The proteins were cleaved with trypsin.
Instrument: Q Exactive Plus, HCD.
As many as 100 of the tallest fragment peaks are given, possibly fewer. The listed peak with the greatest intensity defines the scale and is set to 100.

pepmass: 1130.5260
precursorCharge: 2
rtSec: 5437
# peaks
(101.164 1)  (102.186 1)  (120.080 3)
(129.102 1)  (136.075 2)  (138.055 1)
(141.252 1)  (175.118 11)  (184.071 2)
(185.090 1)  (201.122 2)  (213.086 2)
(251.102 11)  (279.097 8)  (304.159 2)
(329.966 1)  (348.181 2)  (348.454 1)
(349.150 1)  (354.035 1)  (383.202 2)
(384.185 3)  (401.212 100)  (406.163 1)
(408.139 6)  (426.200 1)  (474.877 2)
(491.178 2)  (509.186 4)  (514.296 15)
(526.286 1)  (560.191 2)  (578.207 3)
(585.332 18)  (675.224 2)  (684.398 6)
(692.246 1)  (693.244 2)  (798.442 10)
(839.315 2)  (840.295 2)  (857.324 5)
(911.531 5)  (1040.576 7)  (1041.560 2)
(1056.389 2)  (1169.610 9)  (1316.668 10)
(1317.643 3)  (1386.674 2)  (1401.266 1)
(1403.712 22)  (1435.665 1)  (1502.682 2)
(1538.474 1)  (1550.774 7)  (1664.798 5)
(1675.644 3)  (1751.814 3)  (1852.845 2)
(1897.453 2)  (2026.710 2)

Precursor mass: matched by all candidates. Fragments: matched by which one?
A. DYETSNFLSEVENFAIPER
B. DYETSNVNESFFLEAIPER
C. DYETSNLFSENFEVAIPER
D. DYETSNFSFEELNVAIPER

Candidate D.

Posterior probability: 99%
Peaks accounted for:
120.080: imm F
136.075: imm Y
175.118: y1+
251.102: a2+
279.097: b2+
304.159: y2+
349.150: internal SNF
383.202: y3-H2O+
384.185: y3-NH3+
401.212: y3+
408.139: b3+
491.178: b4-H2O+
509.186: b4+
514.296: y4+
578.207: b5-H2O+
585.332: y5+
684.398: y6+
692.246: b6-H2O+
798.442: y7+
839.315: b7-H2O+
840.295: b7-NH3+
857.324: b7+
911.531: y8+
1040.576: y9+
1169.610: y10+
1316.668: y11+
1386.674: y12-NH3+
1403.712: y12+
1550.774: y13+